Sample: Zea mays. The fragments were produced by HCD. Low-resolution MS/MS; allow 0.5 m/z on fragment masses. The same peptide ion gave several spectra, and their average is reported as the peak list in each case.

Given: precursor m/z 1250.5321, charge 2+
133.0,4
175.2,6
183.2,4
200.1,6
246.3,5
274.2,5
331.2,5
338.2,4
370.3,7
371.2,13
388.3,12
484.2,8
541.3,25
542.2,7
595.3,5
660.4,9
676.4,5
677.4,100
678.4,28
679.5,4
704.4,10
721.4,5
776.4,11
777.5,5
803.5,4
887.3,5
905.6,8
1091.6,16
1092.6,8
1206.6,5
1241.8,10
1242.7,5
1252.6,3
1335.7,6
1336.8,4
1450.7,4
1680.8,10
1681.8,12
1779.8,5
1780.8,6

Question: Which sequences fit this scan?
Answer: QVC[Carbamidomethyl]LGYVDDDEDGEEVPQNYR
Match confidence: 99%

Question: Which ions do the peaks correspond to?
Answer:
677.4  y5
678.4  y5 isotope
541.3  b5-NH3
1091.6  y9
371.2  b3-NH3
388.3  b3
1681.8  y14 isotope
776.4  y6
1680.8  y14
1241.8  prec-H2O²⁺
704.4  b6-NH3
660.4  y5-NH3
484.2  b4-NH3
905.6  y7
1092.6  y9 isotope
542.2  b5-NH3 isotope
370.3  b3-H2O
175.2  y1
1335.7  y11
1780.8  y15 isotope
200.1  a2
777.5  y6 isotope
1206.6  y10
1779.8  y15
721.4  b6
338.2  y2
1336.8  y11 isotope
803.5  b7-NH3
1450.7  y12

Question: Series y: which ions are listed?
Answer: y1, y2, y5, y6, y7, y9, y10, y11, y12, y14 and y15.